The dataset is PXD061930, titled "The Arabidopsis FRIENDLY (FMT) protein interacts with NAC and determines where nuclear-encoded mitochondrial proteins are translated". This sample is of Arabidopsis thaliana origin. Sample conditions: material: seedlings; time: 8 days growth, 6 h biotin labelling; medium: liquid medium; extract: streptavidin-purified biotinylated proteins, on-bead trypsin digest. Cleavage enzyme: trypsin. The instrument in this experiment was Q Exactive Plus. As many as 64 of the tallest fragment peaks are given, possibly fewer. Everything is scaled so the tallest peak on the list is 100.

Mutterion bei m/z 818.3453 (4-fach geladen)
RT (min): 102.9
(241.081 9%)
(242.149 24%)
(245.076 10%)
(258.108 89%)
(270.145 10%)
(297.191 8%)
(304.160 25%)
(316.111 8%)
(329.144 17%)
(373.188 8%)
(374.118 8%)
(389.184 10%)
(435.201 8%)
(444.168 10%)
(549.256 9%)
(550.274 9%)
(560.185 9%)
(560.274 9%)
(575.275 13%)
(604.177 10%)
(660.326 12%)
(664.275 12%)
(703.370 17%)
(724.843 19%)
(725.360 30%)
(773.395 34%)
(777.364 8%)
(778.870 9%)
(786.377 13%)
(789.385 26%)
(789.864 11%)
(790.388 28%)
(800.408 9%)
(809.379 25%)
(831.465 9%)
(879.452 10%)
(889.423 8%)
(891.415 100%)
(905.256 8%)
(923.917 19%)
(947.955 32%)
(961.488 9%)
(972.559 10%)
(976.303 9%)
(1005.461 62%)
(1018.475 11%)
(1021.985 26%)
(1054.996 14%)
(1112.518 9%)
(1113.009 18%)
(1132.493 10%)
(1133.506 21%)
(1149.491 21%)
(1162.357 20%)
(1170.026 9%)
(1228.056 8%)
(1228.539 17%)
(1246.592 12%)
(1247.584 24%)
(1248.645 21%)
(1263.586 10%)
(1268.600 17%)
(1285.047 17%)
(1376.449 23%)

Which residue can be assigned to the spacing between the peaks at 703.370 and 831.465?
Between the peaks lies a gap of 128.095, matching lysine (K), for which the residue mass is 128.095.

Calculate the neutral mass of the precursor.
Multiplying (m/z − 1.00728) by 4 gives a neutral mass of 3269.352 Da.

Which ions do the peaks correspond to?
{"y15 2+": 891.42, "b3": 258.11, "y17 2+": 1005.46, "y16 2+": 947.96, "y2": 304.16, "b13": 1376.45, "b11": 1162.36, "y12 2+": 724.84, "b4": 329.14, "y22 2+": 1285.05, "y6": 703.37, "y18 2+": 1055.00, "y5": 575.28, "y11 2+": 660.33, "DE internal": 245.08, "b5": 444.17, "y7": 831.47, "y19 2+": 1112.52, "y20 2+": 1170.03, "DEE internal": 374.12, "ADE internal": 316.11}

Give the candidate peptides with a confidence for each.
1. DAAADEEDDDDVDLFGEETEEEKKAAEER 0.99
Likely co-fragmented peptide: LGAM[+15.9949]LDEDPQLMER (2+, m/z 817.38): b3 242.15, b4 389.18, y3 435.20, y6 773.40, y9 1132.49